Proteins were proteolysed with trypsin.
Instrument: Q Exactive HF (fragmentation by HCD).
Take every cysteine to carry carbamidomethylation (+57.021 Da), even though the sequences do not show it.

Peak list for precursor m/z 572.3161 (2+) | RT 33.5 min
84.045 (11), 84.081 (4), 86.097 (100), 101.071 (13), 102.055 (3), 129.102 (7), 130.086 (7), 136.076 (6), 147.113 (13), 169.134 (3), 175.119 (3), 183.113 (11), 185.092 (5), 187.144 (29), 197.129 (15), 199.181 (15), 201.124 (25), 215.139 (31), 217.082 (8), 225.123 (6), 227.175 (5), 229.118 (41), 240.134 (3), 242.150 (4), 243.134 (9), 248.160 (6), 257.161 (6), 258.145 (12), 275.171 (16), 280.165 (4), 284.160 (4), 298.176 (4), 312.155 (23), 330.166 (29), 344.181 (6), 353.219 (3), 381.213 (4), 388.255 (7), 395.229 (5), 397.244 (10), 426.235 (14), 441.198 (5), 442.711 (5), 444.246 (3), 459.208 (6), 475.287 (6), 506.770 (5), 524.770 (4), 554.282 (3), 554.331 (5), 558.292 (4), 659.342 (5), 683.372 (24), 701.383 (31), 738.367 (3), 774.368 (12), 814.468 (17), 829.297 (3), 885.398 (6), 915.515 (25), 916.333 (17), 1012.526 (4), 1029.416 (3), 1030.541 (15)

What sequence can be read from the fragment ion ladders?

Precursor m/z 572.3161, charge 2+, neutral mass 1142.618 Da.

y ladder as read from the C-terminus, with water plus a proton (19.018) as the base:
y1 147.113: +128.095 = K
y2 275.171: +128.058 = Q
y3 388.255: +113.084 = L/I
y4 475.287: +87.032 = S
y6 701.383: +226.096 = a gap that may be E + P (this step gives no order)
y7 814.468: +113.085 = L/I
y8 915.515: +101.047 = T
y9 1030.541: +115.026 = D
Step from the final y ion to the whole peptide (MH+): 113.08 = L/I

b series, read from the N-terminus, starting from a proton (1.007):
b2 229.118: +228.111 = a gap that may be D + L/I, or E + V, or M + P (this step gives no order)
b3 330.166: +101.048 = T

Reading, N- to C-terminus: LDTL[226.096 Da]SLQK (unresolved stretches are given as masses). I and L are not distinguished.

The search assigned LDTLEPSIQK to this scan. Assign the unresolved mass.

The gap of 226.096 is EP, calculated 226.095.
Whole peptide: calculated 1142.618 Da, measured 1142.618.

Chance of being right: 0.99
Marked peaks:
y1	147.113
y2	275.171
y3	388.255
y4	475.287
y6	701.383
y7	814.468
y8	915.515
y9	1030.541
b2	229.118
b3	330.166
y1-H2O	129.102
y1-NH3	130.086
y2-H2O	257.161
y2-NH3	258.145
y5-H2O	554.331
y6-H2O	683.372
y9-H2O	1012.526
y9-H2O++	506.770
b3-H2O	312.155
b5-H2O	554.282
b7-H2O	738.367
a2	201.124
PS internal	185.092
TL-CO internal	187.144
TL-H2O internal	197.129
TL internal	215.139
DT internal	217.082
LE-H2O internal	225.123
IQ internal	242.150
LE internal	243.134
PSI-H2O internal	280.165
PSI internal	298.176
TLE internal	344.181
PSIQ internal	426.235
DTLE internal	459.208
Imm-E-H2O	84.045
Imm-K-NH3	84.081
Imm-L/I	86.097
Imm-Q	101.071
Imm-E	102.055